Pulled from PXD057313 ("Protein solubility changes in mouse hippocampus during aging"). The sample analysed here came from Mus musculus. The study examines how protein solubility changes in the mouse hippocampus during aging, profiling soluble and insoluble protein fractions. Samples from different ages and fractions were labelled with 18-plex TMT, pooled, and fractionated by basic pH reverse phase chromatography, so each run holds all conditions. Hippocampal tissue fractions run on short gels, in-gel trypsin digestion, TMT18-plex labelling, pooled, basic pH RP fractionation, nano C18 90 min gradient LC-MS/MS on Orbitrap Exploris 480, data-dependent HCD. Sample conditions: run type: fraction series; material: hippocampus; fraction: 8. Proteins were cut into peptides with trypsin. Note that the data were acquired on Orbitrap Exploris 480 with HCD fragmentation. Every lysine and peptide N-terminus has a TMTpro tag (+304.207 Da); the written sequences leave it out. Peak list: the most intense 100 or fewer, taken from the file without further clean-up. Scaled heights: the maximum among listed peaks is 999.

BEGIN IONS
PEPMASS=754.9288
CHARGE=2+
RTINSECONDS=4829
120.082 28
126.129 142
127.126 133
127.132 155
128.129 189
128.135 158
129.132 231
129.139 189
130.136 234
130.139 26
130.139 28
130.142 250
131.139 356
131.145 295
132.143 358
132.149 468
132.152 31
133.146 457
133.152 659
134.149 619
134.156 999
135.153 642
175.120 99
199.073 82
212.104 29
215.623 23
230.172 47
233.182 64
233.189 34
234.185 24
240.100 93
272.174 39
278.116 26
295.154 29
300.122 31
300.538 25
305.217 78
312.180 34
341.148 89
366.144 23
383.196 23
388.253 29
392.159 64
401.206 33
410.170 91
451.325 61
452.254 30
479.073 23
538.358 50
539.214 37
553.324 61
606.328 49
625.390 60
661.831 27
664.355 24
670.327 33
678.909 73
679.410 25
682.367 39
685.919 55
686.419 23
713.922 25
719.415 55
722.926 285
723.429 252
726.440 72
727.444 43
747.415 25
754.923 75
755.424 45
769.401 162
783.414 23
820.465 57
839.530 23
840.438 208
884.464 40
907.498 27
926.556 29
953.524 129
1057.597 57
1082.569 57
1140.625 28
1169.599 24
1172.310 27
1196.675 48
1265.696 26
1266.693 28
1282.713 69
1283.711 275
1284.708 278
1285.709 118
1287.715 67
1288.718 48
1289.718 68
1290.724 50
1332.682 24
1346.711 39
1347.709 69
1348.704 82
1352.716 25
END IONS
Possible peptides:
1. M(ox)MSLTSSK 90%
PTMs: oxidation on M1
Precursor error: +12.9 ppm
Backbone bonds with an ion: 7 of 7
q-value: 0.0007
Organism: Mus musculus
Precursor neutral mass: 1507.843 Da
Stretches of unproven order: none
Annotated peaks: 451.325: y1, 538.358: y2, 625.390: y3, 726.440: y4, 839.530: y5, 926.556: y6, 1057.597: y7, 452.254: b1, 670.327: b3, 783.414: b4, 884.464: b5, 606.328: b3-CH4SO, 719.415: b4-CH4SO, 820.465: b5-CH4SO, 907.498: b6-CH4SO, 755.424: a4, 722.926: precursor-CH4SO++, 754.923: precursor++, 305.217: intact tag, 126.129: reporter, 127.126: reporter, 127.132: reporter, 128.129: reporter, 128.135: reporter, 129.132: reporter, 129.139: reporter, 130.136: reporter, 130.139: reporter, 130.139: reporter, 130.142: reporter, 131.139: reporter, 131.145: reporter, 132.143: reporter, 132.149: reporter, 132.152: reporter, 133.146: reporter, 133.152: reporter, 134.149: reporter, 134.156: reporter, 135.153: reporter, 723.429: precursor-CH4SO++ iso1, 727.444: y4 iso1